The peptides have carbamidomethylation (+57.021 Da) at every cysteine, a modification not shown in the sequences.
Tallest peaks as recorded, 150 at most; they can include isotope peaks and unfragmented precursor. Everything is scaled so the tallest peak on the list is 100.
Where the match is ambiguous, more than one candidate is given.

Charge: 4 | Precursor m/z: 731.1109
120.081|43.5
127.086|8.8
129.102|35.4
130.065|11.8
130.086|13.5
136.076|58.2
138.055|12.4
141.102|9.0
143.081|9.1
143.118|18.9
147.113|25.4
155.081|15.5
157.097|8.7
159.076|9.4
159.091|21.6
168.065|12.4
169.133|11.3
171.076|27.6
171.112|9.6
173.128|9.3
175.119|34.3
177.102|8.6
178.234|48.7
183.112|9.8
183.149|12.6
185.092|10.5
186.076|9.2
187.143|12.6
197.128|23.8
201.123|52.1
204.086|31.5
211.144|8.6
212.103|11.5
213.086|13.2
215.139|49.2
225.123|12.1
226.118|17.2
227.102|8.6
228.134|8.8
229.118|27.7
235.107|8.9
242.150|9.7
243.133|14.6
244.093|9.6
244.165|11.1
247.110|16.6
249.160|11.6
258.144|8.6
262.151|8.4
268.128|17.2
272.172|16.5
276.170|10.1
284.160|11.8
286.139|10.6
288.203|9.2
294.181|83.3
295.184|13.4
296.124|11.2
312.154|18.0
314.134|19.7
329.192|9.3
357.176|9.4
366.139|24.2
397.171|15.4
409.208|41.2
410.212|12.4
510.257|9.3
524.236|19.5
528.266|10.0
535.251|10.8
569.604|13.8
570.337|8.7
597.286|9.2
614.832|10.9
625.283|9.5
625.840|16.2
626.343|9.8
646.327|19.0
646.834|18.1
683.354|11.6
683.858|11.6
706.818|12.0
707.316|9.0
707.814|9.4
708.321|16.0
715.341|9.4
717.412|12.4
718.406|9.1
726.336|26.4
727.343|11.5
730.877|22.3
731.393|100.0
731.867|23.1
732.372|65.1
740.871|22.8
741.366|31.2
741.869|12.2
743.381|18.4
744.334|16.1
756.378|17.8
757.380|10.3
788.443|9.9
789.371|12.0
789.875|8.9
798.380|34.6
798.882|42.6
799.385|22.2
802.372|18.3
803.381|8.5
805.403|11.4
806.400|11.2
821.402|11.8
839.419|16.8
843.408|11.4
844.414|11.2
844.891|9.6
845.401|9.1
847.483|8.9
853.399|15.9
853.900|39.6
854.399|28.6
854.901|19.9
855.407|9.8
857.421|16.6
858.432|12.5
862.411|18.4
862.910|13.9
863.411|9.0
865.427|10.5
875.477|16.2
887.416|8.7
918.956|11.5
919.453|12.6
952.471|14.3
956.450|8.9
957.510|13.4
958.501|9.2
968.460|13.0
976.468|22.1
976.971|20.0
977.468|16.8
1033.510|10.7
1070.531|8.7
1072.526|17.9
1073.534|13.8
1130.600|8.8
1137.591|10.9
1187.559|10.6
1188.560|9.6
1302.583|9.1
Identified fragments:
ion	m/z
imm(F)	120.081
y1-H2O+	129.102
y1-NH3+	130.086
y1+	147.113
a2+	215.139
b2-H2O+	225.123
b2+	243.133
y2-H2O+	276.170
y2+	294.181
y2+ iso1	295.184
int. PDT-H2O	296.124
b3-H2O+	312.154
int. PDT	314.134
int. DLQ	357.176
y3+	409.208
y3+ iso1	410.212
y4+	524.236
int. PDTTL	528.266
b6-H2O+	625.283
y10++	625.840
y10++ iso1	626.343
y11++	683.354
y11++ iso1	683.858
b7-H2O+	726.336
b7-H2O+ iso1	727.343
y12++	740.871
b7+	744.334
y13-H2O++	789.371
y13-H2O++ iso1	789.875
y13++	798.380
y13++ iso1	798.882
y13++ iso2	799.385
b8-H2O+	839.419
y14-H2O++	853.399
y14-NH3++	853.900
y14-NH3++ iso1	854.399
y14-NH3++ iso2	854.901
y14-NH3++ iso3	855.407
b8+	857.421
b8+ iso1	858.432
y14++	862.411
y14++ iso1	862.910
y14++ iso2	863.411
y15++	918.956
y15++ iso1	919.453
y16++	976.468
y16++ iso1	976.971
y16++ iso2	977.468
y9+	1137.591
Top hit: EISPDTTLLDLQN(+0.98)N(+0.98)DISELRKDDFK
Certainty: 98%
Calculated monoisotopic mass: 2920.4189 Da
Precursor error: -1.5 ppm
Intensity explained: 39%
Cleavages seen: 15 of 24
Protein match: Biglycan (BGN, P21810)
Protein's organism: Homo sapiens

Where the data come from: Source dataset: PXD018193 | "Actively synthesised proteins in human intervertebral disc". The sample was sourced from Homo sapiens. Recorded for this sample: material: annulus fibrosus; treatment: ex vivo explant culture with heavy arginine and lysine in hypoxia (1% oxygen); time: 7 days; medium: arginine- and lysine-free alpha-MEM with 10% dialysed FBS, Arg6 and Lys4. Cleavage enzyme: trypsin. Instrument: Orbitrap Fusion Lumos (fragmentation by HCD).